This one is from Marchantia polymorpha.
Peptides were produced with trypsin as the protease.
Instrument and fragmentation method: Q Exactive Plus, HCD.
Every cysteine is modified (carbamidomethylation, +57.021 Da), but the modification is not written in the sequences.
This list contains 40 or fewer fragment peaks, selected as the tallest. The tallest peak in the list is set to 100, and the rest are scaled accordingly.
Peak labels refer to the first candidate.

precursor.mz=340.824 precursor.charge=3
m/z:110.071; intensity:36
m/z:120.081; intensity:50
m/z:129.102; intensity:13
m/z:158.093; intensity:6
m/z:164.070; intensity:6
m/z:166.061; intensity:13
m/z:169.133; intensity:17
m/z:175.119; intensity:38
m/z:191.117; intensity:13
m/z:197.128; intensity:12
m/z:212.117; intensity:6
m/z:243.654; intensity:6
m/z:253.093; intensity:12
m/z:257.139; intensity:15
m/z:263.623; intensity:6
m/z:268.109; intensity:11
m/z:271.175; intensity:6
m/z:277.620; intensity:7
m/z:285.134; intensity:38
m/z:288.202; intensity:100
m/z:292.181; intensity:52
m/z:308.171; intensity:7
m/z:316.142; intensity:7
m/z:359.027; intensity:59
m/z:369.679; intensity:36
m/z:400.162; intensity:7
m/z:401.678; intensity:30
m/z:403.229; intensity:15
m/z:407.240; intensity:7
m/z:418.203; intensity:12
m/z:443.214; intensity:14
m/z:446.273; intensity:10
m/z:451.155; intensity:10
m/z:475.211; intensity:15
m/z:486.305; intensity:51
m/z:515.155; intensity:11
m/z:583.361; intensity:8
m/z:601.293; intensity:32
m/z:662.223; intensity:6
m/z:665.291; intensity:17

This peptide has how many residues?
8 amino acid residues.

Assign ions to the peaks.
y1	175.119
y2	288.202
y3	403.229
y5	665.291
y6(2+)	401.678
y7(2+)	475.211
y1-NH3	158.093
y2-NH3	271.175
y5-CH4SO	601.293
y6-CH4SO(2+)	369.679
y7-CH4SO(2+)	443.214
a2	191.117
internal FHD	400.162
internal HDM[Oxidation]D	515.155
imm. H	110.071
imm. F	120.081

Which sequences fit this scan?
AFHDM[Oxidation]DLR (confidence 99%)

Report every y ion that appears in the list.
y1, y2, y3, y5, y6 and y7.